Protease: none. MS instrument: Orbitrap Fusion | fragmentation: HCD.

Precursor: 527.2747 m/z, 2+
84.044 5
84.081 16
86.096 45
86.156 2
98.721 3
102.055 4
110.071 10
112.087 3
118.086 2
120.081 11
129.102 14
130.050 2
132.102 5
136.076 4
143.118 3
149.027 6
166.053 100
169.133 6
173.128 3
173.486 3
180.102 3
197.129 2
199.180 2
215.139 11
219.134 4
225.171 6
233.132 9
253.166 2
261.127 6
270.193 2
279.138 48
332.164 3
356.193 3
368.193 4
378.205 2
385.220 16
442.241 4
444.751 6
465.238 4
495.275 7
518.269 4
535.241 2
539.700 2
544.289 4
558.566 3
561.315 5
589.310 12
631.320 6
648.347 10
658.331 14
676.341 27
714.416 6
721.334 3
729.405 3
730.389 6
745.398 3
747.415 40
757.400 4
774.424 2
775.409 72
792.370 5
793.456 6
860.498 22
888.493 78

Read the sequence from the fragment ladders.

The precursor is at m/z 527.2747, its charge is 2+, and its neutral mass is 1052.535 Da.

y series, C-terminal end first, starting from the mass of water plus a proton (19.018):
y1 166.053: +147.035 = M(+15.99)
y2 279.138: +113.085 = L/I
y3 378.205: +99.067 = V
y4 465.238: +87.033 = S
From the end of the y ladder to the whole peptide (MH+): 588.30 = an unassigned stretch

From a start of one proton (1.007), the b ions read from the N-terminal end:
b2 270.193: +269.186 = a gap that could be L/I + R
b3 385.220: +115.027 = D
b4 442.241: +57.021 = G
b5 589.310: +147.069 = F
b6 676.341: +87.031 = S
b7 775.409: +99.068 = V
b8 888.493: +113.084 = L/I
Remaining mass between the last b ion and MH+ - H2O: 147.04 = M(+15.99)

These steps get as far as [269.186 Da]DGFSVLM(ox), leaving the gaps open. L = Leu or Ile.

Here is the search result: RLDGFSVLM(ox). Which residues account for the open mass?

269.186 Da is RL, whose residues add up to 269.185.
The peptide's calculated mass is 1052.532 Da.

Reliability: very high
Annotation: 166.05 y1 | 279.14 y2 | 378.21 y3 | 465.24 y4 | 270.19 b2 | 385.22 b3 | 442.24 b4 | 589.31 b5 | 676.34 b6 | 775.41 b7 | 888.49 b8 | 444.75 b8++ | 102.06 y1-CH4SO | 215.14 y2-CH4SO | 253.17 b2-NH3 | 368.19 b3-NH3 | 658.33 b6-H2O | 757.40 b7-H2O | 561.32 a5 | 648.35 a6 | 747.42 a7 | 860.50 a8 | 495.28 precursor-CH4SO++ | 518.27 precursor-H2O++ | 86.10 imm L/I | 112.09 imm R-NH3 | 120.08 imm F
Probable second peptide in the scan: M(ox)LASMFHSL, charge 2, m/z 526.75; its peaks: 132.10 y1 | 219.13 y2 | 261.13 b2 | 332.16 b3 | 356.19 y3 | 721.33 y6 | 792.37 y7